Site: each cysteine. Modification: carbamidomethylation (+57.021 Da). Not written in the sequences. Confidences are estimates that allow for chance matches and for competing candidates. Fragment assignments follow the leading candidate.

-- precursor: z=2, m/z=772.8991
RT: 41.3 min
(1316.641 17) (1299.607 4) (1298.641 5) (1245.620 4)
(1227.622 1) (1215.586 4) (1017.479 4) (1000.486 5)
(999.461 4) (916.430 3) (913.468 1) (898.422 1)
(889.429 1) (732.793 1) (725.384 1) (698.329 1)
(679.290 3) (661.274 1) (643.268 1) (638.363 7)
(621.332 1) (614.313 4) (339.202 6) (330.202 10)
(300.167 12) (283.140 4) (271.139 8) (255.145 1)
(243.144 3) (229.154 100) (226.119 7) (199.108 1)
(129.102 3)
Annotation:
internal-TP 199.11
internal-PQ 226.12
y(2) 229.15
b(2)-NH3 283.14
b(2) 300.17
y(3) 330.20
internal-PQI 339.20
y(6)-H2O 614.31
b(5)-NH3 621.33
b(5) 638.36
b(6) 725.38
y(9)-H2O 889.43
b(8) 913.47
b(11) 1215.59
y(12)-H2O 1227.62
y(12) 1245.62
b(12)-H2O 1298.64
b(12)-NH3 1299.61
b(12) 1316.64
Peptide call: GK[+114.0429]PQISTSSSQTPL
Confidence: 90%
Chemical formula: C64H109N19O25
Precursor error: -0.4 ppm
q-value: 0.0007
Protein: Heme oxygenase 1 (Hmox1, P14901)
Measured neutral mass: 1543.784 Da

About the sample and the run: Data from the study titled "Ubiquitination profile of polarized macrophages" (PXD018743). Sample: Mus musculus. Recorded for this sample: material: macrophages; treatment: interleukin-4; extract: K-ε-GG ubiquitin remnant peptide enrichment. For digestion, trypsin was used. Precursors were fragmented using HCD; instrument: Q Exactive.